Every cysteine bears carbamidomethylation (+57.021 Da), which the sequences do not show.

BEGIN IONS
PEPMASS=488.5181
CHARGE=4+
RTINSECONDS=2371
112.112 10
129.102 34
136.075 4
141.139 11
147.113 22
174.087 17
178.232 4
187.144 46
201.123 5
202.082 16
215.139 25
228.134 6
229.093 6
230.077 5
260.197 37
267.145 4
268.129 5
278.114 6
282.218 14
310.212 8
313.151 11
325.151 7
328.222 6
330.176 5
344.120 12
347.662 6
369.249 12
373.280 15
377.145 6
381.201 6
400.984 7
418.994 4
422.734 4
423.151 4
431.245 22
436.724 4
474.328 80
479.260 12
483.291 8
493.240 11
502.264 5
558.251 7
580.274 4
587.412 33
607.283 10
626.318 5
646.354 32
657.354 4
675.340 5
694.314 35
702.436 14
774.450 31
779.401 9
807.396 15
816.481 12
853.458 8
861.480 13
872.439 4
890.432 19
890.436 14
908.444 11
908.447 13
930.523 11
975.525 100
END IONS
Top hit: NSKYNSLTINNDITLLK
Probability: 0.99
Mods: none
Formula: C85H143N23O29
Calculated mass: 1950.0422 Da
Neutral mass: 1950.043 Da
Peak annotations: {"129.10": "y1-H2O", "136.08": "Y immonium", "147.11": "y1", "174.09": "a2", "187.14": "y3²⁺", "201.12": "SL internal", "202.08": "b2", "215.14": "LT internal", "228.13": "IN internal", "229.09": "NN internal", "230.08": "ND internal", "260.20": "y2", "278.11": "YN internal", "310.21": "LTI-H2O internal", "313.15": "b3-NH3", "328.22": "LTI internal", "330.18": "b3", "344.12": "NND internal", "347.66": "b6²⁺", "373.28": "y3", "474.33": "y4", "493.24": "b4", "502.26": "b9-H2O²⁺", "587.41": "y5", "607.28": "b5", "694.31": "b6", "702.44": "y6", "779.40": "a7", "807.40": "b7", "816.48": "y7", "890.44": "b8-H2O", "908.45": "b8", "930.52": "y8"}

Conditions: The digest was prepared with trypsin. Ion dissociation was performed by HCD.